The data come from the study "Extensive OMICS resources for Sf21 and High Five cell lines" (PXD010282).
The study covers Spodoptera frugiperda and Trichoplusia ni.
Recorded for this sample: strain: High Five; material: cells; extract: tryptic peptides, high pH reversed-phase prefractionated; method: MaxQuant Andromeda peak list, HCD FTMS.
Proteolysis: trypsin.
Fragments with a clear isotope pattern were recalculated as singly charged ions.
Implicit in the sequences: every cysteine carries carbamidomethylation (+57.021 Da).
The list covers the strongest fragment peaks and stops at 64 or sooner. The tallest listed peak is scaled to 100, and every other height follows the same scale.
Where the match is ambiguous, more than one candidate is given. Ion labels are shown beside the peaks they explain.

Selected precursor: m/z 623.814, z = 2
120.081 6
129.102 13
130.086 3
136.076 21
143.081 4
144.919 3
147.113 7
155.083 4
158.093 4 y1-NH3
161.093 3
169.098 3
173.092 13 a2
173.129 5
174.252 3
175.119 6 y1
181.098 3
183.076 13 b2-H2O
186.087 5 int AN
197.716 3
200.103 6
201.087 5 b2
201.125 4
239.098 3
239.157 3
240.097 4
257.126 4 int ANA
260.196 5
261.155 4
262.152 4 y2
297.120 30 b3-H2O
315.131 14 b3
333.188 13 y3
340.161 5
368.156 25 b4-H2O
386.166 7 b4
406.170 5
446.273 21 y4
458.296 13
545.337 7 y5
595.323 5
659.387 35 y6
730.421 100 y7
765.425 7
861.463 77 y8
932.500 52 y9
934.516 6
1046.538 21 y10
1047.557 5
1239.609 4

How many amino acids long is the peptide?
Residue count: 12.

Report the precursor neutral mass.
1245.613 Da, the result of (m/z minus 1.00728) times 2.

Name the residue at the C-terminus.
Arginine, i.e. R.

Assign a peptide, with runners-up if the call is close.
EANAMANVLASR (prob. 99%)